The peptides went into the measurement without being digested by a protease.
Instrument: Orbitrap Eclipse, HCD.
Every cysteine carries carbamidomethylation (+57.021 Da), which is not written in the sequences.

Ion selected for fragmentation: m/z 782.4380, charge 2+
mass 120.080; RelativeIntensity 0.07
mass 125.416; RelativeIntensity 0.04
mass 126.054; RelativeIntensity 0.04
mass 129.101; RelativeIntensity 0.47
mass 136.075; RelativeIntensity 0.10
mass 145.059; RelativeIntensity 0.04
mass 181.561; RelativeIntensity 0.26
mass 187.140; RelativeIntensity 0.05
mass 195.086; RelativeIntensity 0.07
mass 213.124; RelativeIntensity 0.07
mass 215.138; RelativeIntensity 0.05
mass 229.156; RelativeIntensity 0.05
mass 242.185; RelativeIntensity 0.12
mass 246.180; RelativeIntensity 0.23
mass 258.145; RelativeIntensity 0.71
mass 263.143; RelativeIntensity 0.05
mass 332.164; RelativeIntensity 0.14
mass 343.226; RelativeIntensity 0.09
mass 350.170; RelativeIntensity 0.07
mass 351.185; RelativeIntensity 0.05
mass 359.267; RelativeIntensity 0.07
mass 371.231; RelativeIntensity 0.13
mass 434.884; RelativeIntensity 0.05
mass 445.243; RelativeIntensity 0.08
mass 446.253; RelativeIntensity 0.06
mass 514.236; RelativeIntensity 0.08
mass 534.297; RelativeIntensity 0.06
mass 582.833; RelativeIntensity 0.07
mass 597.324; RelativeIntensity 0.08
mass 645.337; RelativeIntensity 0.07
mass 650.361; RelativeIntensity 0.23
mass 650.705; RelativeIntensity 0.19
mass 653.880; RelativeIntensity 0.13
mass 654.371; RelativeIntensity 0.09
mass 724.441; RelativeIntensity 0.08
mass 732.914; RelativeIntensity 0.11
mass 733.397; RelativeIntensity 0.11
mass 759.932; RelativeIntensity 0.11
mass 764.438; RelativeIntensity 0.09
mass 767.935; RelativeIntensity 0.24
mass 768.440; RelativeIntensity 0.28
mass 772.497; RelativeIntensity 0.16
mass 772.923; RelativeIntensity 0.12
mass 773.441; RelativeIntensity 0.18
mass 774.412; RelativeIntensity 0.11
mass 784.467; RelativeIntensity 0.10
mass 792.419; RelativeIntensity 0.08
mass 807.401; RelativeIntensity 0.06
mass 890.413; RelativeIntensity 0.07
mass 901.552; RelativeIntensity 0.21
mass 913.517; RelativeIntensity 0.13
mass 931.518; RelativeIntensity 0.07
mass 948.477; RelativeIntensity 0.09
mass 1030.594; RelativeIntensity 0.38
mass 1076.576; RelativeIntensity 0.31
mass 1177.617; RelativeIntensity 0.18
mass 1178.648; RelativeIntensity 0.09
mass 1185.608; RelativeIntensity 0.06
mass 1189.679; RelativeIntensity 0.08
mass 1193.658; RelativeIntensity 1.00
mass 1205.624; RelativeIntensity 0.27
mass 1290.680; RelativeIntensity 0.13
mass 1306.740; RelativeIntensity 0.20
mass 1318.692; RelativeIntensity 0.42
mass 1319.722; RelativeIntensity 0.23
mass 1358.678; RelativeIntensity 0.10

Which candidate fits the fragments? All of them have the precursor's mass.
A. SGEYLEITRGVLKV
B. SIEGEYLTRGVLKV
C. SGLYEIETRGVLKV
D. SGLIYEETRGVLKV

Which one? D, SGLIYEETRGVLKV.

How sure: 0.99
Ion assignments:
* 136.075 = imm. Y
* 145.059 = b2+
* 229.156 = y2-NH3+
* 242.185 = internal LK
* 246.180 = y2+
* 258.145 = b3+
* 359.267 = y3+
* 371.231 = b4+
* 534.297 = b5+
* 597.324 = y10++
* 645.337 = b6-H2O+
* 653.880 = y11++
* 772.497 = y7+
* 773.441 = parent-H2O++
* 901.552 = y8+
* 1030.594 = y9+
* 1193.658 = y10+
* 1205.624 = b11+
* 1306.740 = y11+
* 1318.692 = b12+